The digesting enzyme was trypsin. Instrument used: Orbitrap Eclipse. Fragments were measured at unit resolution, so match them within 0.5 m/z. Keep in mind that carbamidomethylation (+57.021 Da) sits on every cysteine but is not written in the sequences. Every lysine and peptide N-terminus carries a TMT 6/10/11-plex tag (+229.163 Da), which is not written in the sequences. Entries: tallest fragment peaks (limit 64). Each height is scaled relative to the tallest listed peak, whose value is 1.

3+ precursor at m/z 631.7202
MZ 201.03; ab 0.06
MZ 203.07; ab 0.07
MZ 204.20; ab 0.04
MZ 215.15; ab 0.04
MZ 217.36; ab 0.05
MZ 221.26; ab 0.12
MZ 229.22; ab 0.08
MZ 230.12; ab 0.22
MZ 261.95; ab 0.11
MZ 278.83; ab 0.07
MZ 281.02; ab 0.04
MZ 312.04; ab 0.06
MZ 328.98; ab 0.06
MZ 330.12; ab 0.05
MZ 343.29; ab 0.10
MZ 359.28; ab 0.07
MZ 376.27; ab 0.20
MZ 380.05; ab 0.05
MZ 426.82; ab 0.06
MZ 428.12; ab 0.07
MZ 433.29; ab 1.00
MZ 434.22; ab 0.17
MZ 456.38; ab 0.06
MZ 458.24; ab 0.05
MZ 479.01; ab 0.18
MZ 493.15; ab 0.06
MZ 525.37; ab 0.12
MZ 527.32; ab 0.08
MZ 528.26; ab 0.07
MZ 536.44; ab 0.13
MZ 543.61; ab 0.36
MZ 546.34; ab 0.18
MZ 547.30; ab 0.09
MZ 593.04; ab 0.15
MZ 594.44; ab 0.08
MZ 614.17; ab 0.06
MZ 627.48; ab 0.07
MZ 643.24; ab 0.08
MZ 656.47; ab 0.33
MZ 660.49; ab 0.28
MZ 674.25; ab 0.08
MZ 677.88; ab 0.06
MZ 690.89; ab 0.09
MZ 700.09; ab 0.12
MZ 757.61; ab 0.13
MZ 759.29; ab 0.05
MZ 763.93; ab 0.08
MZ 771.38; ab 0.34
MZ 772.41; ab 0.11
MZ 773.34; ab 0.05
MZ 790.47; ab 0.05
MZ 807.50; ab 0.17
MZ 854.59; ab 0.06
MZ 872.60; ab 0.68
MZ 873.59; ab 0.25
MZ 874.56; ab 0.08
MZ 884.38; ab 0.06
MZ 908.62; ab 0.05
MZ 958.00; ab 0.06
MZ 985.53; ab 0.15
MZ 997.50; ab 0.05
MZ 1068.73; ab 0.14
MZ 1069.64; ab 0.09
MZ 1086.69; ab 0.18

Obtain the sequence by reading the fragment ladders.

Precursor m/z 631.7202 at 3+ works out to 1892.139 Da neutral mass.

y series, read from the C-terminus, beginning at water plus a proton (19.018):
y1 376.27: +357.25 = K(+229.16)
y2 433.29: +57.02 = G
y3 546.34: +113.05 = L/I
y4 660.49: +114.15 = N
y5 807.50: +147.01 = F
y6 908.62: +101.12 = T
From the last y ion to the whole peptide (MH+): 984.53 = an unread stretch

b ladder, starting at 1.007 for a proton, read from the N-terminus:
b1 343.29: +342.28 = L/I with the terminal +229.16
b2 456.38: +113.09 = L/I
b4 656.47: +200.09 = a gap (could be A + E, or L/I + S, or T + V, in either order)
b5 757.61: +101.14 = T
b6 872.60: +114.99 = D
b7 985.53: +112.93 = L/I
b8 1086.69: +101.16 = T

Result: LL[200.09 Da]TDLTFNLGK, incomplete where a mass is shown. L is written for L/I.

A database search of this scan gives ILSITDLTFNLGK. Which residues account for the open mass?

SI weighs 200.116, for the gap of 200.09.
The whole peptide comes to 1892.139 Da, against 1892.139 measured.

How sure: 0.99
Peaks accounted for: 217.36 = y2²⁺; 343.29 = b1; 359.28 = y1-NH3; 376.27 = y1; 433.29 = y2; 434.22 = y2 isotope; 456.38 = b2; 525.37 = b3-H2O; 543.61 = b8²⁺; 546.34 = y3; 656.47 = b4; 660.49 = y4; 674.25 = b10²⁺; 757.61 = b5; 790.47 = y5-NH3; 807.50 = y5; 854.59 = b6-H2O; 872.60 = b6; 873.59 = b6 isotope; 908.62 = y6; 985.53 = b7; 1086.69 = b8